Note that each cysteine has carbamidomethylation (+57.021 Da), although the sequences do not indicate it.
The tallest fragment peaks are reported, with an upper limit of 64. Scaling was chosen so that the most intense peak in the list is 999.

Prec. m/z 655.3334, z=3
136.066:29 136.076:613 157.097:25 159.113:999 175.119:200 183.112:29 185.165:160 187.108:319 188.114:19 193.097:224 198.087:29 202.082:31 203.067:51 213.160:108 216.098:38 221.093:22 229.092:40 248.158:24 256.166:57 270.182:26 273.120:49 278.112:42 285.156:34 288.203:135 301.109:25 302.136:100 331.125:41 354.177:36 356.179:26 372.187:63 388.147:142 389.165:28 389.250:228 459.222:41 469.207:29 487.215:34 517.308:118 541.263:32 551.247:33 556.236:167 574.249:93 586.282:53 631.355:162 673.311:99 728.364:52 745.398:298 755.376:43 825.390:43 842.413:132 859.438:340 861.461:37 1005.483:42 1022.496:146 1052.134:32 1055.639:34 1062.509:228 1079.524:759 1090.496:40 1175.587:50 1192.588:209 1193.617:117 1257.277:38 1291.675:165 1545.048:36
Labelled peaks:
m/z 175.119: y1
m/z 288.203: y2
m/z 389.250: y3
m/z 517.308: y4
m/z 631.355: y5
m/z 745.398: y6
m/z 859.438: y7
m/z 1022.496: y8
m/z 1079.524: y9
m/z 1192.588: y10
m/z 1291.675: y11
m/z 187.108: b2
m/z 302.136: b3
m/z 389.165: b4
m/z 574.249: b6
m/z 673.311: b7
m/z 728.364: y6-NH3
m/z 842.413: y7-NH3
m/z 1005.483: y8-NH3
m/z 1062.509: y9-NH3
m/z 1175.587: y10-NH3
m/z 556.236: b6-H2O
m/z 159.113: a2
m/z 157.097: internal GV
m/z 185.165: internal VI-CO
m/z 193.097: internal GY-CO
m/z 198.087: internal SQ-H2O
m/z 203.067: internal DS
m/z 213.160: internal VI
m/z 216.098: internal SQ
m/z 221.093: internal GY
m/z 229.092: internal NN
m/z 256.166: internal GVV
m/z 270.182: internal VIG
m/z 273.120: internal SQG
m/z 278.112: internal YN
m/z 285.156: internal QGV
m/z 331.125: internal DSQ
m/z 372.187: internal SQGV
m/z 388.147: internal DSQG
m/z 136.076: Imm-Y
m/z 188.114: b2 M+1
Matches:
  SVDSQGVVIGYNNNQTLR, probability 0.99
Mods: none
Elemental formula: C82H134N26O30
Calculated monoisotopic mass: 1962.9759 Da
Precursor error: +1.2 ppm
Matched intensity: 89%
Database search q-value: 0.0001
Protein's organism: Helicobacter pylori
Precursor neutral mass: 1962.978 Da

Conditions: Conditions of this sample: organism: Helicobacter pylori. Protease for the digest: trypsin.